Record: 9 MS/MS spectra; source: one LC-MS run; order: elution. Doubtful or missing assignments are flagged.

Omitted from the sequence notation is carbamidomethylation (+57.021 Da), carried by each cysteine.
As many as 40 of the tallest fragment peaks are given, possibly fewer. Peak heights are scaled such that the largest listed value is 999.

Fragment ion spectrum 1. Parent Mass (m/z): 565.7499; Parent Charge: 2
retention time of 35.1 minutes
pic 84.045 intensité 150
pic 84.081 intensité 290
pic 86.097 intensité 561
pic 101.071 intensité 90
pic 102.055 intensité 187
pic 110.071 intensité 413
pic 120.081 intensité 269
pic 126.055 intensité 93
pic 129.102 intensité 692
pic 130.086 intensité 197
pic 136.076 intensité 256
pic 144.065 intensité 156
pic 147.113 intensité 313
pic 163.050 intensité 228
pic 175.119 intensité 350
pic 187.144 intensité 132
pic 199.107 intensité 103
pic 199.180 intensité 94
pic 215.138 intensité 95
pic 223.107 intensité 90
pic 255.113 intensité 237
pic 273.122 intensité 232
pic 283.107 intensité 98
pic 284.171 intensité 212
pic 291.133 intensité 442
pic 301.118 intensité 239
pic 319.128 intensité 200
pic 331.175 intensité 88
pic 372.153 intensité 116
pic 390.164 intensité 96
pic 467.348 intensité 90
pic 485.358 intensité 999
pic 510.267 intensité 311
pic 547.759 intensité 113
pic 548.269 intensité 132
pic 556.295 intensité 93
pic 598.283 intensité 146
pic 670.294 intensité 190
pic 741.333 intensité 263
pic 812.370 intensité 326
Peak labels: {"y1 +K": 147.113, "y2 +H": 284.171, "y4 +PE": 510.267, "y5 +C": 670.294, "y6 +A": 741.333, "y7 +A": 812.370, "b2 +[Acetyl]-EF": 319.128, "b3 +A": 390.164, "y1-H2O": 129.102, "y1-NH3": 130.086, "b2-H2O": 301.118, "b3-H2O": 372.153, "a1": 144.065, "a2": 291.133, "imm. E-H2O": 84.045, "imm. K-NH3": 84.081, "imm. E": 102.055, "imm. H": 110.071, "imm. F": 120.081}
Suggested sequence: [Acetyl]-EFAACPEHK (tentative, 55%)

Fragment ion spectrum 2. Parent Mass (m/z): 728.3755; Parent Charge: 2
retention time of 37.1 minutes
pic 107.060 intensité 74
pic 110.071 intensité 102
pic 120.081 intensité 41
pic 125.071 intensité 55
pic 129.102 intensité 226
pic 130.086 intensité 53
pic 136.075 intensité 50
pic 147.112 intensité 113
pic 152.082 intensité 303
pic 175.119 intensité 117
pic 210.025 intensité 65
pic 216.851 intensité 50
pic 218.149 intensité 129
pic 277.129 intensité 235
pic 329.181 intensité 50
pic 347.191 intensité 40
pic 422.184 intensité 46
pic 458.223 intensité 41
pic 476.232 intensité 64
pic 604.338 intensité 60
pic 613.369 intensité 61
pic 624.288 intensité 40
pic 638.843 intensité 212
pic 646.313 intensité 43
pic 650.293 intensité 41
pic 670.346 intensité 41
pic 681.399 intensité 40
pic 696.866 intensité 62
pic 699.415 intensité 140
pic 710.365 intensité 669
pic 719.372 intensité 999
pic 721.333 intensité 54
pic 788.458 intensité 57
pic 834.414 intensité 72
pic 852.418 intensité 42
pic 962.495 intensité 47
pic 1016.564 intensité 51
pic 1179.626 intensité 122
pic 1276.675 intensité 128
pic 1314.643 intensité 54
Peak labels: {"y1 +K": 147.112, "y2 +A": 218.149, "y3 +E": 347.191, "y4 +E": 476.232, "y5 +K": 604.338, "y7 +AI": 788.458, "y9 +EV": 1016.564, "y10 +Y": 1179.626, "y11 +P": 1276.675, "y11^2": 638.843, "b2 +[Acetyl]-HP": 277.129, "b7": 852.418, "y1-H2O": 129.102, "y1-NH3": 130.086, "y3-H2O": 329.181, "y4-H2O": 458.223, "b3-H2O": 422.184, "b5-H2O": 650.293, "b6-H2O": 721.333, "b7-H2O": 834.414, "b8-H2O": 962.495, "b11-H2O^2": 646.313, "a1": 152.082, "p-H2O^2": 719.372, "imm. H": 110.071, "imm. Y": 136.075}
Suggested sequence: [Acetyl]-HPYEVAIKEEAK (fair, 80%)

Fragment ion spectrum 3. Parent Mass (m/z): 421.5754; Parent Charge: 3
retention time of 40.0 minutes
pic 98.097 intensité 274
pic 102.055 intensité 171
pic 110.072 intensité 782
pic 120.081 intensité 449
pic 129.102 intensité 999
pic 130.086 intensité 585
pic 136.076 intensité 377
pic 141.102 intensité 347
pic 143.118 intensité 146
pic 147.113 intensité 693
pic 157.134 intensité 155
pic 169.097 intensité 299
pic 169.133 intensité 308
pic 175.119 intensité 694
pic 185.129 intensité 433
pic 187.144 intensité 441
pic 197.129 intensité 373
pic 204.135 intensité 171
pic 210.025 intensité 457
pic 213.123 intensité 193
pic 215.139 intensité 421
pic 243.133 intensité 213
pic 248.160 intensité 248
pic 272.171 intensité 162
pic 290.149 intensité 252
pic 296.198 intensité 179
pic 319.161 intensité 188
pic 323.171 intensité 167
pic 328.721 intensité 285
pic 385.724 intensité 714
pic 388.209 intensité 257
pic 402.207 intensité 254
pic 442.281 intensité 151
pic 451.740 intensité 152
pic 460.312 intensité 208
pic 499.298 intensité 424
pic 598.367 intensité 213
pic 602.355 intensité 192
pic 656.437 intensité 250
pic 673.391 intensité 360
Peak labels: {"y1 +K": 147.113, "y2 +T": 248.160, "y4 +VL": 460.312, "y6 +PV": 656.437, "y6^2": 328.721, "b2 +[Delta:H(2)C(2)]-VS": 213.123, "b7^2": 402.207, "b8^2 +V": 451.740, "y1-H2O": 129.102, "y1-NH3": 130.086, "b3-H2O": 323.171, "a1": 98.097, "a2": 185.129, "int PVV": 296.198, "imm. E": 102.055, "imm. H": 110.072}
Suggested sequence: [Delta:H(2)C(2)]-VSQEHPVVLTK (fair, 80%)

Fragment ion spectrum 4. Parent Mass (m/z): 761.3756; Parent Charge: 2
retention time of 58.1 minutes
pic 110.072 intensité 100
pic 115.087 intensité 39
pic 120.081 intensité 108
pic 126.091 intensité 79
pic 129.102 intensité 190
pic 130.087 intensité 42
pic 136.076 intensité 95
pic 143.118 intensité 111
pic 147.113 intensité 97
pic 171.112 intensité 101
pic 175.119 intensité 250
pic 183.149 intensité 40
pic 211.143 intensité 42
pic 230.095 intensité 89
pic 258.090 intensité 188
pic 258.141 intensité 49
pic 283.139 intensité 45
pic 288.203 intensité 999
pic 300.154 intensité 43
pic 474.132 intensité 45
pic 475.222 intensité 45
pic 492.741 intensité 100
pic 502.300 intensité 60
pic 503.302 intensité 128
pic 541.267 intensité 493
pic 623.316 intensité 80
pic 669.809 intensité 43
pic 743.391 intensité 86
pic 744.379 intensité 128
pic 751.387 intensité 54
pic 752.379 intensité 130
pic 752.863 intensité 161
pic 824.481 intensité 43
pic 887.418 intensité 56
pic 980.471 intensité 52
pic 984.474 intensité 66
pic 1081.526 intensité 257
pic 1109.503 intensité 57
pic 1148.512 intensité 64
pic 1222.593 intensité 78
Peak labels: {"y1 +K": 147.113, "y5": 623.316, "y8 +EEV": 980.471, "y9 +E": 1109.503, "y10 +L": 1222.593, "b1 +[Acetyl]-K": 171.112, "b2 +E": 300.154, "y1-H2O": 129.102, "y1-NH3": 130.087, "y2-NH3": 258.141, "a1": 143.118, "p-NH3^2": 752.863, "imm. F": 120.081}
Suggested sequence: [Acetyl]-KELEEEVSNFQK (fair, 65%) or K[Acetyl]ELEEEVSNFQK (speculative, 15%)
The site of the modification is ambiguous.

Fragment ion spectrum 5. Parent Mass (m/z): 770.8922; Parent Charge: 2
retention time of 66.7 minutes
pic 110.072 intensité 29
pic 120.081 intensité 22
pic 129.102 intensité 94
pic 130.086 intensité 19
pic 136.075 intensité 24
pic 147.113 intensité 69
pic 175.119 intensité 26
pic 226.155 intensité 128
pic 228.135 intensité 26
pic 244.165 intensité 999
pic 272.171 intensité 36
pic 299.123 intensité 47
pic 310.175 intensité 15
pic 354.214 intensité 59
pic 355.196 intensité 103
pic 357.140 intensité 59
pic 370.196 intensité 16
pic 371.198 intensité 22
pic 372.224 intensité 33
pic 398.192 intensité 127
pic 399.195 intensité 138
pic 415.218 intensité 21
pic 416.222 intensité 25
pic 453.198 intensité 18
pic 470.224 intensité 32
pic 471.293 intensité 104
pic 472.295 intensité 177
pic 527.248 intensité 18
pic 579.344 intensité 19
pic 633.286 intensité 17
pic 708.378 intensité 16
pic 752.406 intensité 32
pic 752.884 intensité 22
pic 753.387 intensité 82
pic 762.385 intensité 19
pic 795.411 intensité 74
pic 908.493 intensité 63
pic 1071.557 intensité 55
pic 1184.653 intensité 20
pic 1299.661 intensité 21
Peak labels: {"y1 +R": 175.119, "y2 +P": 272.171, "y6": 708.378, "y7 +S": 795.411, "y8 +I": 908.493, "y9 +Y": 1071.557, "y11 +DL": 1299.661, "b3 +[Acetyl]-QAD": 357.140, "b4 +L": 470.224, "b5 +Y": 633.286, "b4-NH3": 453.198, "p-NH3^2": 762.385, "imm. H": 110.072, "imm. Y": 136.075}
Suggested sequence: [Acetyl]-QADLYISEGLHPR (good, 90%)
Share of listed intensity explained: 17%

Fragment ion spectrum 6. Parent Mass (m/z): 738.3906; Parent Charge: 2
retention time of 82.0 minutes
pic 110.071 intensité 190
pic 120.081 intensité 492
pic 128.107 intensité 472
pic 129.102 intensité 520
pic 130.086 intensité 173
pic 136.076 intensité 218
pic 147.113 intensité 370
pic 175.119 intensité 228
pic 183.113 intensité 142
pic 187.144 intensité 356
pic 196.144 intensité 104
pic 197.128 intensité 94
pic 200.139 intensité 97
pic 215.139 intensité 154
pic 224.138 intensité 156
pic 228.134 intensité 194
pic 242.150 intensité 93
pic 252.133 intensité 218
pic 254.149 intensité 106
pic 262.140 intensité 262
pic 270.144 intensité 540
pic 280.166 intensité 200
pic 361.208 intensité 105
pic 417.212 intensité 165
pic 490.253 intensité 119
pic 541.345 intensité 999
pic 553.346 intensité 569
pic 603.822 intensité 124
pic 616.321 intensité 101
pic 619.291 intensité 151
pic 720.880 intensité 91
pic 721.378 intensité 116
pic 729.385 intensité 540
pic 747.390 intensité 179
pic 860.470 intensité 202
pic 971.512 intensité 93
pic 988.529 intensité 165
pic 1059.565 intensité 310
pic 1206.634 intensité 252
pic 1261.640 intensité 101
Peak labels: {"y1 +K": 147.113, "y2 +D": 262.140, "y3 +V": 361.208, "y4 +E": 490.253, "y5 +E": 619.291, "y6 +K": 747.390, "y7 +L": 860.470, "y8 +Q": 988.529, "y9 +A": 1059.565, "y10 +F": 1206.634, "y10^2": 603.822, "b2 +[Acetyl]-LN": 270.144, "b3 +F": 417.212, "b6 +AQL": 729.385, "y1-H2O": 129.102, "y1-NH3": 130.086, "y8-NH3": 971.512, "b2-H2O": 252.133, "a1": 128.107, "a2": 242.150, "imm. F": 120.081}
Suggested sequence: [Acetyl]-LNFAQLKEEVDK (good, 85%)
Share of listed intensity explained: 57%

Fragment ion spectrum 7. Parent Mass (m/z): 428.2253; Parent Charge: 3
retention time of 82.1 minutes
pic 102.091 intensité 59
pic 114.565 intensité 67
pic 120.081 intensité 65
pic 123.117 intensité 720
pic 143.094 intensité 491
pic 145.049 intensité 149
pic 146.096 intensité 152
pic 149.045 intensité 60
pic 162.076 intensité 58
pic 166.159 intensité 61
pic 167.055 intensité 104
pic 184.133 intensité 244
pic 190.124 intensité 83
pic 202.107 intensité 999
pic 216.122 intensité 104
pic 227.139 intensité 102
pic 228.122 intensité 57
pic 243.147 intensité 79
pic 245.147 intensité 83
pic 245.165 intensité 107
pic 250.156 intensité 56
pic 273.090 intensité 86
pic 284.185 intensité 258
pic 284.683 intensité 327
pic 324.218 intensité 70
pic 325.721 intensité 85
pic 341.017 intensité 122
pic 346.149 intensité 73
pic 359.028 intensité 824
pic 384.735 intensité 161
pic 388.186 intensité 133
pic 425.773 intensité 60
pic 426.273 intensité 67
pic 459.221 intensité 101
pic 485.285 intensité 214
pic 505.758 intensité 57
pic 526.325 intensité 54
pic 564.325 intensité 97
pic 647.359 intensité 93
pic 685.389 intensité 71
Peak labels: {"y4": 564.325, "y8^2": 505.758, "b3 +[Delta:H(2)C(2)]-VFD": 388.186, "b4 +A": 459.221, "y5-CH4SO": 647.359, "a2": 245.165, "imm. F": 120.081}
Suggested sequence: [Delta:H(2)C(2)]-VFDAIM[Oxidation]NFRK (tentative, 40%)

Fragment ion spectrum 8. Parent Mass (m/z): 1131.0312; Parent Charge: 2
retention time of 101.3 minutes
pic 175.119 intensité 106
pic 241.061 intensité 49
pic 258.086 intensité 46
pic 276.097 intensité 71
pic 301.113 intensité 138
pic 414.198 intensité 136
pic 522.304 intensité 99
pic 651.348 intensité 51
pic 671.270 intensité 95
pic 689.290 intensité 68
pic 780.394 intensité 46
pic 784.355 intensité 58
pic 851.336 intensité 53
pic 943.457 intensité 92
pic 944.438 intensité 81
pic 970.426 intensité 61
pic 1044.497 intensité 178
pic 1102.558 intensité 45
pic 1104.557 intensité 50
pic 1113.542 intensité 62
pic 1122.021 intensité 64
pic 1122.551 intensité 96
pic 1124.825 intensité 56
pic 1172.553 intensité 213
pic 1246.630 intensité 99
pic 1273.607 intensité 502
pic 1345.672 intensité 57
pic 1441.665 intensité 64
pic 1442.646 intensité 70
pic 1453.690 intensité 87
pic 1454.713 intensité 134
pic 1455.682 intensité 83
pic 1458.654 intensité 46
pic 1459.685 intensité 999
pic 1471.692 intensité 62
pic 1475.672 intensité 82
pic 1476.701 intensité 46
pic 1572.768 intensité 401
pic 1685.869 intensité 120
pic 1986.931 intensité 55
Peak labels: {"y1 +R": 175.119, "y4 +ALY": 522.304, "y5 +E": 651.348, "y6 +E": 780.394, "y7 +Y": 943.457, "y8 +T": 1044.497, "y9 +Q": 1172.553, "y10 +T": 1273.607, "y11 +W": 1459.685, "y12 +I": 1572.768, "y13 +L": 1685.869, "b2 +GW[Dioxidation]": 276.097, "b6": 689.290, "y11-H2O": 1441.665, "y11-NH3": 1442.646, "b2-H2O": 258.086, "b6-H2O": 671.270, "b7-H2O": 784.355, "p-H2O^2": 1122.021, "int GDQ": 301.113, "int GDQL": 414.198}
Suggested sequence: GW[Dioxidation]GDQLIWTQTYEEALYR (good, 85%)
Share of listed intensity explained: 74%

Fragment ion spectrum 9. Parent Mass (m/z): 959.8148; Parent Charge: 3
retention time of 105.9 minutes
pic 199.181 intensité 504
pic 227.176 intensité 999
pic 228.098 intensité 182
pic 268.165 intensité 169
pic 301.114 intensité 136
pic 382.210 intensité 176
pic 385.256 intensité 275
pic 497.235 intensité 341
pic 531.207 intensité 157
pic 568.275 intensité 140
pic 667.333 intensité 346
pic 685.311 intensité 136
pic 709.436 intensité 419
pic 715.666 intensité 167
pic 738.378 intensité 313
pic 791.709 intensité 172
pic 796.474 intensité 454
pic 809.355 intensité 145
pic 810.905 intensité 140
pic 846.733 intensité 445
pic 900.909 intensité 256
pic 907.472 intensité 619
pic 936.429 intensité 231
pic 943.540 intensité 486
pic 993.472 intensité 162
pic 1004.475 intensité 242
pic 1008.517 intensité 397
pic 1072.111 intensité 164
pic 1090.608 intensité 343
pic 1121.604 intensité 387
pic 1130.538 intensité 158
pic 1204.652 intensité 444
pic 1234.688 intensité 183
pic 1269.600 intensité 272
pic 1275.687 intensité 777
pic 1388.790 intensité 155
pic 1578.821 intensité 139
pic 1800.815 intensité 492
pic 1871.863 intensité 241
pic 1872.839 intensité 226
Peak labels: {"y6": 809.355, "y8 +AL": 993.472, "y8^2": 497.235, "y9 +H": 1130.538, "y15": 1800.815, "y15^2": 900.909, "y16 +A": 1871.863, "y16^2": 936.429, "y23^2": 1269.600, "y23^3": 846.733, "b2 +IL": 227.176, "a2": 199.181, "int IPG": 268.165, "int NDA": 301.114, "int PGIN": 382.210, "int PGINDA": 568.275}
Suggested sequence: ILIPGINDAVAPVTDEEHALYDHIDF (good, 90%)
Share of listed intensity explained: 40%

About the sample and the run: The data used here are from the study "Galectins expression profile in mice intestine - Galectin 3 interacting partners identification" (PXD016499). Sample from Mus musculus. The study asks whether glycolipid- and galectin-driven (GL-Lect) endocytosis operates in mouse intestinal enterocytes. Galectins in jejunum enterocyte lysates were enriched with lactose beads and identified by MS. His-tagged galectin-3 bound to jejunum (versus PBS alone) was pulled down with Ni-NTA to identify its binding partners. Jejunum enterocyte lysates (Triton X-100/NP40); lactose-agarose pull-down with on-bead trypsin/LysC digestion, or Gal3-His Ni-NTA pull-down, SDS-PAGE band, in-gel digestion, StageTip desalting; nanoLC-MS/MS on Q Exactive HF-X or Orbitrap Fusion. Peptides were produced with trypsin as the protease. Ion dissociation was performed by HCD.